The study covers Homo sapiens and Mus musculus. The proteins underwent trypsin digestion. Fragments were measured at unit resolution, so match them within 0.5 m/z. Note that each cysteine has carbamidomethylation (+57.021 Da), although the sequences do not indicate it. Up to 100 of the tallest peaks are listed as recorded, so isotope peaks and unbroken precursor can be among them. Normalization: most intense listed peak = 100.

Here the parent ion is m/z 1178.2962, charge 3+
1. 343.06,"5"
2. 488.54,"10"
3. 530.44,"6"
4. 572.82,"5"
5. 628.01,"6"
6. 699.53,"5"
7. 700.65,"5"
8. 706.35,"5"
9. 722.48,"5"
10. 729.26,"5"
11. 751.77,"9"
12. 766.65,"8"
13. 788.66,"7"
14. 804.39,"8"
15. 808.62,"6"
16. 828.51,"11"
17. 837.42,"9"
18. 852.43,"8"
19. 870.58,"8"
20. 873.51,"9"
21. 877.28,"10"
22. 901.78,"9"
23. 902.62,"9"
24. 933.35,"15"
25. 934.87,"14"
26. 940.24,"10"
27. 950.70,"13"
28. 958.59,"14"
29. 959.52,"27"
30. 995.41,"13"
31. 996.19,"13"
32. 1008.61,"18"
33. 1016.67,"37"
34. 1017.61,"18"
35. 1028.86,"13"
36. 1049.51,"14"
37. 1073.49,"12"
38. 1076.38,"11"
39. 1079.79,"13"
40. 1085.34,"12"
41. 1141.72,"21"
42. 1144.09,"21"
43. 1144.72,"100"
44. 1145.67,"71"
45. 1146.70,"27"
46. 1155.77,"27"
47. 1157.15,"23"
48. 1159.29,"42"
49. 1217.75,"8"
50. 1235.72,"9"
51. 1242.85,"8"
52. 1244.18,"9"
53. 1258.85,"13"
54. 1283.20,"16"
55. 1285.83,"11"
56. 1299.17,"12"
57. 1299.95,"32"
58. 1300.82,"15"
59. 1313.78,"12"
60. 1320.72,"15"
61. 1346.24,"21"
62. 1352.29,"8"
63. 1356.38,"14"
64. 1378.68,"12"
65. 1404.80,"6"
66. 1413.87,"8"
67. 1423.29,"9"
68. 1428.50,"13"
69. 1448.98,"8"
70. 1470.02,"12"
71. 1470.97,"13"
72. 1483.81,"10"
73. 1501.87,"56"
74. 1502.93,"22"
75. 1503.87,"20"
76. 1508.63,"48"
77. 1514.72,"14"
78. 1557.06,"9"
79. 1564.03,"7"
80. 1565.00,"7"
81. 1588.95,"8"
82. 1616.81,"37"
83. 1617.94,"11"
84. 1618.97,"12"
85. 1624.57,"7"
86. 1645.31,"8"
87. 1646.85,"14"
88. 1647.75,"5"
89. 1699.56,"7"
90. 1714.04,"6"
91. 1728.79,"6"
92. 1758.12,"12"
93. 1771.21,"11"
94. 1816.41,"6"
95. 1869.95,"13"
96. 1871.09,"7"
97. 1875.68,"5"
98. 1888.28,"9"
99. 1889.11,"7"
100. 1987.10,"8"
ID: KAYLPQELLGK[Carbamyl]EGFDALDPFIPILVSNYNPK, long shot; else [Carbamyl]-KAYLPQELLGKEGFDALDPFIPILVSNYNPK, long shot; else K[Carbamyl]AYLPQELLGKEGFDALDPFIPILVSNYNPK, long shot
Peak identities (best match): y6+ at 722.48 | y7-NH3+ at 804.39 | b16++ at 902.62 | y17++ at 958.59 | b18++ at 1016.67 | y10+ at 1144.72 | y10+ M+1 at 1145.67 | b23++ at 1299.95 | y24++ at 1352.29 | y12+ at 1404.80 | b12+ at 1413.87 | b13+ at 1470.97 | y13-H2O+ at 1483.81 | y13+ at 1501.87 | y13+ M+1 at 1502.93 | y14+ at 1616.81 | b29++ at 1645.31